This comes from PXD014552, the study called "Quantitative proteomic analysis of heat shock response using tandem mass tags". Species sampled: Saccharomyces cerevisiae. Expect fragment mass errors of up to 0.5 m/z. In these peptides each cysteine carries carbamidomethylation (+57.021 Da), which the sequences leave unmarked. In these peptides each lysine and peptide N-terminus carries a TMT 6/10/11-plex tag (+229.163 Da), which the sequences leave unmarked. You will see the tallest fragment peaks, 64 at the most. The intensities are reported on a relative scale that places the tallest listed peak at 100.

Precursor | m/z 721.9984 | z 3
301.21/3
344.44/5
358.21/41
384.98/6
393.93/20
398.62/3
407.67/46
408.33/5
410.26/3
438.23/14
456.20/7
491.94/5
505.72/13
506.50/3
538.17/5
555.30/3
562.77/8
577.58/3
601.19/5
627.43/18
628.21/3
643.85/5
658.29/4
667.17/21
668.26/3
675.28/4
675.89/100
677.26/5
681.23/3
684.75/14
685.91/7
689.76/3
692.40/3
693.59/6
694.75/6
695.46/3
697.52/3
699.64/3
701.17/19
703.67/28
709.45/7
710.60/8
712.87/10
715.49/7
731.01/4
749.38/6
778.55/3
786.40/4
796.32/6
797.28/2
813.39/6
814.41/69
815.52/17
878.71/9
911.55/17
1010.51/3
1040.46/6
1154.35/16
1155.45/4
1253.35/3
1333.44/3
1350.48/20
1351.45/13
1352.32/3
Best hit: AHYNVPVNEDEEEM(ox)SR 99%
Elemental formula: C87[13C]4H139N24[15N]O34S
Precursor mass error: -0.4 ppm
Cleavages seen: 12 of 15
Source protein: Pre-mRNA-splicing factor ISY1 (ISY1, P21374)
Protein's organism: Saccharomyces cerevisiae
Stretches of unproven order: E9-D10, M14-R16
Peak labels: b1 = 301.21 | b4++ = 358.21 | b5++ = 407.67 | a2 = 410.26 | b2 = 438.23 | b7++ = 505.72 | y4 = 538.17 | b8++ = 562.77 | b3 = 601.19 | y10++ or b9++ = 627.43 | y5 = 667.17 | y5 M+1 = 668.26 | y11++ = 675.89 | b10++ = 684.75 | b4 = 715.49 | b11++ = 749.38 | b5 = 814.41 | b5 M+1 = 815.52 | b13++ = 878.71 | b6 = 911.55 | b7 = 1010.51 | y8 = 1040.46 | y9 = 1154.35 | y9 M+1 = 1155.45 | y10 = 1253.35 | y11 = 1350.48 | y11 M+1 = 1351.45